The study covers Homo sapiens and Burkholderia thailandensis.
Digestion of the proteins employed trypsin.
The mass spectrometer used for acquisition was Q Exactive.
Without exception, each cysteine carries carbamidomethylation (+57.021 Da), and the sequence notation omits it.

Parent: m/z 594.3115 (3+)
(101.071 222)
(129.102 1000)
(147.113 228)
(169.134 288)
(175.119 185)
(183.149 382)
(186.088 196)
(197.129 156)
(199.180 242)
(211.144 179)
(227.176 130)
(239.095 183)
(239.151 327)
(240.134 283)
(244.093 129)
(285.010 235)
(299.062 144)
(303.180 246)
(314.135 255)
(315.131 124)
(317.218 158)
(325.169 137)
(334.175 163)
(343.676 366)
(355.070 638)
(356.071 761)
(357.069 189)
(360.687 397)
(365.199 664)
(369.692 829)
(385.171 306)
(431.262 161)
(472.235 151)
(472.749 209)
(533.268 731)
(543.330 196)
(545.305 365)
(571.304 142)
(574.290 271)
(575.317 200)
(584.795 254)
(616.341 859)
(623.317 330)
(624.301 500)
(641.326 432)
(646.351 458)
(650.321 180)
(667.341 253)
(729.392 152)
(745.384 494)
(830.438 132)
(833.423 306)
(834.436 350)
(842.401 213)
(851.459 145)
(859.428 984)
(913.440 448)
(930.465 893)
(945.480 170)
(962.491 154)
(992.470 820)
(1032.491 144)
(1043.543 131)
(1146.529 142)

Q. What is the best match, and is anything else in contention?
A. QKPTDAPIANEANNGLK - 99%

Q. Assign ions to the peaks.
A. a1 = 101.071 | y1-H2O = 129.102 | y1 = 147.113 | PI-CO internal = 183.149 | AN internal = 186.088 | PI internal = 211.144 | b2-H2O = 239.151 | b2-NH3 = 240.134 | NE internal = 244.093 | PTD internal = 314.135 | ANE internal = 315.131 | y3 = 317.218 | b7-H2O^2 = 360.687 | b7^2 = 369.692 | PTDA internal = 385.171 | y4 = 431.262 | y5 = 545.305 | b11-H2O^2 = 574.290 | y6 = 616.341 | b6-H2O = 623.317 | b6-NH3 = 624.301 | b6 = 641.326 | y7 = 745.384 | b8-NH3 = 834.436 | y8-NH3 = 842.401 | b8 = 851.459 | y8 = 859.428 | y9-NH3 = 913.440 | y9 = 930.465 | y10 = 1043.543

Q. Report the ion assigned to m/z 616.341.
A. It is y6 at m/z 616.341: the last 6 residues (ANNGLK), charge 1+.

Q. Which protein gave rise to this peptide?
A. Peptidyl-prolyl cis-trans isomerase (C7S16_1276, A0AAW9CYJ9, Burkholderia thailandensis), residues 61 to 77.

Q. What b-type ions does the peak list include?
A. b6, b7 and b8.